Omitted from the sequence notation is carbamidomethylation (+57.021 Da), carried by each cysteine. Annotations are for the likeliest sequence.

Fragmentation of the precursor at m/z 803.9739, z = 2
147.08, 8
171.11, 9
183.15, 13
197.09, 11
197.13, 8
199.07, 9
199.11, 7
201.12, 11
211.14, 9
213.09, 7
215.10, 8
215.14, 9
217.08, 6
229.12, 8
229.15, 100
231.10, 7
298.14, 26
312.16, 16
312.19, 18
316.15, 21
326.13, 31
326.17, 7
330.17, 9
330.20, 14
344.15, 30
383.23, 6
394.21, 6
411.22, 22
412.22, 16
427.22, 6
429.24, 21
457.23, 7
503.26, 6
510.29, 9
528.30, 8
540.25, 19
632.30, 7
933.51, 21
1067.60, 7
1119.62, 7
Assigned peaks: 229.15 = y2, 330.20 = y3, 217.08 = b2, 316.15 = b3, 429.24 = b4, 528.30 = b5, 1067.60 = b10, 211.14 = y2-H2O, 312.19 = y3-H2O, 199.07 = b2-H2O, 298.14 = b3-H2O, 411.22 = b4-H2O, 510.29 = b5-H2O, 171.11 = int TP-CO, 197.13 = int PV, 199.11 = int TP, 215.14 = int IT, 412.22 = int PVNT
Potential peptides: {"ESVLVKPVNTPITPL": "99%"}
PTMs: none | Theoretical neutral mass: 1605.9342 Da | Protein: Asparagine-rich protein (MMYC01_201460, A0A175WCJ5) | Residues: 56-70 | Taxon: Madurella mycetomatis | Termini: one end was not made by the enzyme | Residues whose order the peaks leave open: E1-S2, K6-T10, P11-I12, P14-L15

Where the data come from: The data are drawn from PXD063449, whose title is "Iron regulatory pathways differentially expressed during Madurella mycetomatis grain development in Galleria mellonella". The sample was prepared from Madurella mycetomatis. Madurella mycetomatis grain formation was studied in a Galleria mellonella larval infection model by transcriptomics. Experimental condition: strain: MM55; material: mycelia; treatment: iron limitation; time: 7 days; medium: iron-deplete yeast nitrogen base with glucose and glutamine, pH 6.5; extract: SDS lysate, FASP tryptic digest. For digestion, trypsin was used. Tandem mass spectra were obtained on Q Exactive by means of HCD fragmentation.